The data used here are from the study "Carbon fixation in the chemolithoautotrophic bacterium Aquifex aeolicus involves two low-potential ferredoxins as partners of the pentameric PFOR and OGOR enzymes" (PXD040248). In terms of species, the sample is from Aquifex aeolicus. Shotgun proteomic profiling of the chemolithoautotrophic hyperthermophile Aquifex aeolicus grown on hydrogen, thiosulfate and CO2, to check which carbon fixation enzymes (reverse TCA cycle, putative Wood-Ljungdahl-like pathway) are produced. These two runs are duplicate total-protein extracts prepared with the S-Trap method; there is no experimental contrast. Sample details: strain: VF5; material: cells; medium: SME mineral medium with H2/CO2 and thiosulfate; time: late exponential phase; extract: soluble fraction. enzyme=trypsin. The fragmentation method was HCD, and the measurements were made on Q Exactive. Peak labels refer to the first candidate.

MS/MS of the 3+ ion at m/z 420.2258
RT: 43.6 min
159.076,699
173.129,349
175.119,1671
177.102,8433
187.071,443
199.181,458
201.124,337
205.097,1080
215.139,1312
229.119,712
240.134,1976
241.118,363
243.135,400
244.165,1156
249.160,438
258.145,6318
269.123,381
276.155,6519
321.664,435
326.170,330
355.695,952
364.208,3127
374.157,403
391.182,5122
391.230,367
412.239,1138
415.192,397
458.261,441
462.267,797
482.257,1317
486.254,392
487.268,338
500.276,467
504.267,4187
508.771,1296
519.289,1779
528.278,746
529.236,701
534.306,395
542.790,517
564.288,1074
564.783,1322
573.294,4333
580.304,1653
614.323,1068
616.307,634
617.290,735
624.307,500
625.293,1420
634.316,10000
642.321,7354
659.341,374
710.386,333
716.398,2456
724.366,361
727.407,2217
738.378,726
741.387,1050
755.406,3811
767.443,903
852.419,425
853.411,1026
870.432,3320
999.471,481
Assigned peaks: 276.155 y2 | 391.182 y3 | 504.267 y4 | 508.771 y8(2+) | 573.294 y9(2+) | 243.135 b2 | 528.278 b4 | 642.321 b5 | 321.664 b5(2+) | 755.406 b6 | 258.145 y2-H2O | 374.157 y3-NH3 | 486.254 y4-H2O | 564.288 y9-H2O(2+) | 564.783 y9-NH3(2+) | 624.307 b5-H2O | 625.293 b5-NH3 | 738.378 b6-NH3 | 215.139 a2 | 614.323 a5 | 727.407 a6 | 201.124 ID-CO internal | 229.119 ID internal | 415.192 ERE internal | 529.236 EREN internal
Suggested sequence: LERENLIDEK (prob. 99%)
Chemical formula: C53H91N15O20
Calculated monoisotopic mass: 1257.6565 Da
Intensity explained: 50%
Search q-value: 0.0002
Source protein: Phosphoenolpyruvate synthase (ppsA, O67899)
Taxon: Aquifex aeolicus
Observed mass: 1257.656 Da
Residues the ladder does not order: R3-E4, E9-K10